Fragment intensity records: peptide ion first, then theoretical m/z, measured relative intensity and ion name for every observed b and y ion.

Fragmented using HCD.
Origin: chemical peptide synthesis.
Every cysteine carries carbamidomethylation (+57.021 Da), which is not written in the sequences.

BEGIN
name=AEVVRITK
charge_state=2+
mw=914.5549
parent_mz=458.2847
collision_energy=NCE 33
mass      Relative  ion
-----------------------------
715.482   100.00    y6
201.087   64.31     b2
616.414   61.91     y5
147.113   33.33     y1
844.525   21.42     y7
358.245   19.04     y6^2
517.346   16.66     y4
555.325   16.66     b5
422.766   11.90     y7^2
248.160   9.52      y2
300.155   9.52      b3
769.457   9.52      b7
668.409   7.14      b6
361.245   4.76      y3
385.232   4.76      b7^2
278.166   2.38      b5^2
END

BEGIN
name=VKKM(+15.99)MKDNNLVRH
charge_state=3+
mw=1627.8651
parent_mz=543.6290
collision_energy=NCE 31
mass      Relative  ion
-----------------------------
701.358   100.00    y11^2
498.273   56.93     y8^2
411.246   32.30     y3
637.311   29.22     y10^2
156.077   24.61     y1
228.171   20.00     b2
765.406   18.46     y12^2
524.330   15.38     y4
737.405   13.84     b12^2
752.416   12.30     y6
609.820   10.77     b10^2
563.793   9.23      y9^2
312.178   6.15      y2
381.722   6.15      b6^2
439.235   6.15      b7^2
867.443   6.15      y7
376.712   4.61      y6^2
END

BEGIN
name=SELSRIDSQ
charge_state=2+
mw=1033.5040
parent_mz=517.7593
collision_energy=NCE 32
mass      Relative  ion
-----------------------------
818.437   100.00    y7
217.082   60.01     b2
705.353   60.01     y6
801.410   30.00     b7
147.076   26.00     y1
888.442   14.00     b8
234.108   12.00     y2
573.299   8.00      b5
618.321   6.00      y5
686.383   5.00      b6
330.166   4.00      b3
409.722   3.00      y7^2
401.209   2.00      b7^2
462.219   2.00      y4
474.243   2.00      y8^2
947.479   2.00      y8
END

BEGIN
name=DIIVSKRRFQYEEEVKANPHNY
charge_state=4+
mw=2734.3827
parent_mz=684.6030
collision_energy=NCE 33
mass      Relative  ion
-----------------------------
897.463   100.00    b14^2
530.236   36.01     y4
814.096   34.01     b20^3
296.124   32.01     y2
946.997   31.01     b15^2
182.081   30.00     y1
358.162   28.00     y6^2
433.183   27.00     y3
832.941   26.00     b13^2
229.118   25.00     b2
715.316   24.00     y6
768.420   24.00     b12^2
422.209   15.00     y7^2
342.202   13.00     b3
471.743   13.00     y8^2
698.044   13.00     b17^3
736.059   13.00     b18^3
843.411   11.00     y7
1103.584  7.00      b18^2
598.644   5.00      b14^3
1011.044  5.00      b16^2
555.630   3.00      b13^3
798.737   3.00      y19^3
836.431   3.00      y20^3
1046.563  3.00      b17^2
484.804   2.00      b8^2
512.616   2.00      b12^3
674.365   2.00      b16^3
852.110   2.00      b21^3
703.899   1.00      b11^2
END

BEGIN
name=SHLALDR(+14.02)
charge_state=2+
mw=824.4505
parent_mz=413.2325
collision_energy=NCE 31
mass      Relative  ion
-----------------------------
225.098   100.00    b2
601.367   98.00     y5
488.283   62.99     y4
189.135   32.01     y1
369.716   21.00     y6^2
338.182   18.01     b3
417.246   9.00      y3
304.162   3.00      y2
409.219   3.00      b4
END